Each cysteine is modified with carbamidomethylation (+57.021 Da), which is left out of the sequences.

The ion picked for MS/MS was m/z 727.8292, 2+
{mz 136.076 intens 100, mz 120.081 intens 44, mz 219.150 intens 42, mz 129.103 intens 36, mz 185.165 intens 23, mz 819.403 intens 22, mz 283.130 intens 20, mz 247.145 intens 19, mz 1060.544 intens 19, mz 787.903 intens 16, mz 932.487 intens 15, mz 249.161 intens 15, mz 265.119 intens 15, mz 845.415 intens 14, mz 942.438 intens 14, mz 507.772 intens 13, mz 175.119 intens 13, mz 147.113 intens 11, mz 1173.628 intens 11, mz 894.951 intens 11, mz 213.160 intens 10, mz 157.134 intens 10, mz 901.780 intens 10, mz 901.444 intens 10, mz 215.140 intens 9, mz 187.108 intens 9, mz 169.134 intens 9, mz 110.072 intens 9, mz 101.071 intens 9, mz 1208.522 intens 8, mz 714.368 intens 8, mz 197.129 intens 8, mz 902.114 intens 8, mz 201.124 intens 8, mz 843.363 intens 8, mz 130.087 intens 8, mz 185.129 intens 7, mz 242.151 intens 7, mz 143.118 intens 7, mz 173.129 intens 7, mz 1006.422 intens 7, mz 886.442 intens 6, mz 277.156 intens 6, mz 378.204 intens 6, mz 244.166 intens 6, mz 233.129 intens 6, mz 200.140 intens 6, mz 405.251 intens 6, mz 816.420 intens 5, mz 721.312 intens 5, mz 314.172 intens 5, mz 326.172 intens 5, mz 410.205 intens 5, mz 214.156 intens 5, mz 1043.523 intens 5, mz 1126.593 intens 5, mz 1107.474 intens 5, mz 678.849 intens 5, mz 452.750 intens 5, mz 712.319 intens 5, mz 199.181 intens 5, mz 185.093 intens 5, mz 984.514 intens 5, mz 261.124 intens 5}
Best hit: FVTTYMDDYATK - fairly confident
Modified residues: none | Calculated monoisotopic mass: 1453.6435 Da | Intensity explained: 38% | Bond coverage: 6 of 11 | Order not shown by the fragments: F1-V2, D7-T11
Annotated peaks: imm(F) (120.081), y1-H2O (129.103), y1-NH3 (130.087), imm(Y) (136.076), y1 (147.113), a2 (219.150), b2 (247.145), y6 (712.319), y7 (843.363), y8 (1006.422), y9 (1107.474), y10 (1208.522)

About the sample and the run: Sample details: organism: mouse cecal microbiota; treatment: 100% U-13C glucose labelling; medium: deoxygenated M9 medium with 0.3 g/L sodium thioglycolate; setting: anaerobic incubation. For digestion, trypsin was used. Tandem mass spectra were obtained on Orbitrap Fusion Lumos by means of HCD fragmentation.